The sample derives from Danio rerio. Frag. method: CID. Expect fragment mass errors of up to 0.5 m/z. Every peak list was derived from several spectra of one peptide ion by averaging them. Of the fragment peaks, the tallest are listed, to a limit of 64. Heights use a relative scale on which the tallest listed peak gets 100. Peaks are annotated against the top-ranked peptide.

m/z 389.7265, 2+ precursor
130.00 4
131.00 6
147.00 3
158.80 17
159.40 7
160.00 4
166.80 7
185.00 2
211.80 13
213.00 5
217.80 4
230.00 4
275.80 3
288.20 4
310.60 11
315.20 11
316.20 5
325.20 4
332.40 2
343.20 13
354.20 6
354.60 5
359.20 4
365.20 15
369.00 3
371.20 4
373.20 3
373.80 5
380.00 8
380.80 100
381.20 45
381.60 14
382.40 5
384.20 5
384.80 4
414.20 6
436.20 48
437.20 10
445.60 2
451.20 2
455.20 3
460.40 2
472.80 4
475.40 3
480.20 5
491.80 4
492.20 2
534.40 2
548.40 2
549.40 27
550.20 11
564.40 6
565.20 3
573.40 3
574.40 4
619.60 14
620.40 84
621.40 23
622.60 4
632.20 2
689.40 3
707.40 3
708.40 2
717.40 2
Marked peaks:
ion	m/z
y3 +FAK	365.20
y4 +A	436.20
y5 +I	549.40
y6 +A	620.40
y6++	310.60
y7 +S	707.40
b4	343.20
b5 +A	414.20
y7-H2O	689.40
b4-H2O	325.20
a2	131.00
a4	315.20
p-H2O++	380.80
y4 M+1	437.20
y6 M+1	621.40
Possible peptides: {"ASAIAFAK": "confident, 99%"}
Modified residues: none
Calculated monoisotopic mass: 777.4385 Da
Intensity explained: 57%